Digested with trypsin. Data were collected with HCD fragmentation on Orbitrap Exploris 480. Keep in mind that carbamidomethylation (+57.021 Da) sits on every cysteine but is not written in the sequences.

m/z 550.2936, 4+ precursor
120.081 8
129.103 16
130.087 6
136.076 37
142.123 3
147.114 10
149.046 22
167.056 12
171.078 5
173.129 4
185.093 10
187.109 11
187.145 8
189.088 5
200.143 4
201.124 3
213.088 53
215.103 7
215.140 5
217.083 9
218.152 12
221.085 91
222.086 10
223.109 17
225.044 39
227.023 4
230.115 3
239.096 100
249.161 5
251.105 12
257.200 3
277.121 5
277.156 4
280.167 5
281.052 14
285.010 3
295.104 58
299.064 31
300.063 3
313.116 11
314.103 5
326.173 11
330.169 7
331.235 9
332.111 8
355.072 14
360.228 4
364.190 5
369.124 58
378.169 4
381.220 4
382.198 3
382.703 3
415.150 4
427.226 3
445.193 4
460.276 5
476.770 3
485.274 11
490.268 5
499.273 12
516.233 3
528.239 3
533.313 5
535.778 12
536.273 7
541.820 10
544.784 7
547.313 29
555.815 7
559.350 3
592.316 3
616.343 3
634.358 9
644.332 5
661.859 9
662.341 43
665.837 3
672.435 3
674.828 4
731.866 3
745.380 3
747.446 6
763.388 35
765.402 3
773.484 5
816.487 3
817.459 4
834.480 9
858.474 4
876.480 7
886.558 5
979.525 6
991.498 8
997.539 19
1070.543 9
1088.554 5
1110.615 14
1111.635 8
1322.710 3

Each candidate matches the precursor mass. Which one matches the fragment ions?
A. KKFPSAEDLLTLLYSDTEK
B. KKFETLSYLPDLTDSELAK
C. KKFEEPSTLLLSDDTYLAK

Answer: B

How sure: firm, 99%
Assignments: 120.08 is Imm-F | 129.10 is b2^2 | 130.09 is y1-NH3 | 136.08 is Imm-Y | 147.11 is y1 | 200.14 is y2-H2O | 201.12 is y2-NH3 | 218.15 is y2 | 257.20 is b2 | 314.10 is internal-DSE-H2O | 326.17 is internal-LPD | 330.17 is internal-DLT | 331.24 is y3 | 332.11 is internal-DSE | 364.19 is internal-LSY | 378.17 is internal-FET | 382.20 is y7^2 | 445.19 is internal-DLTD | 460.28 is y4 | 490.27 is b8-H2O^2 | 499.27 is b8^2 | 533.31 is b4 | 535.78 is y10-H2O^2 | 536.27 is y10-NH3^2 | 544.78 is y10^2 | 547.31 is y5 | 555.82 is b9^2 | 592.32 is y11-H2O^2 | 616.34 is b5-H2O | 634.36 is b5 | 644.33 is y6-H2O | 661.86 is b11^2 | 662.34 is y6 | 745.38 is y7-H2O | 747.45 is b6 | 763.39 is y7 | 817.46 is b7-NH3 | 834.48 is b7 | 858.47 is y8-H2O | 876.48 is y8 | 979.53 is b8-H2O | 991.50 is y9 | 997.54 is b8 | 1070.54 is y10-H2O | 1088.55 is y10 | 1110.62 is b9 | 1322.71 is b11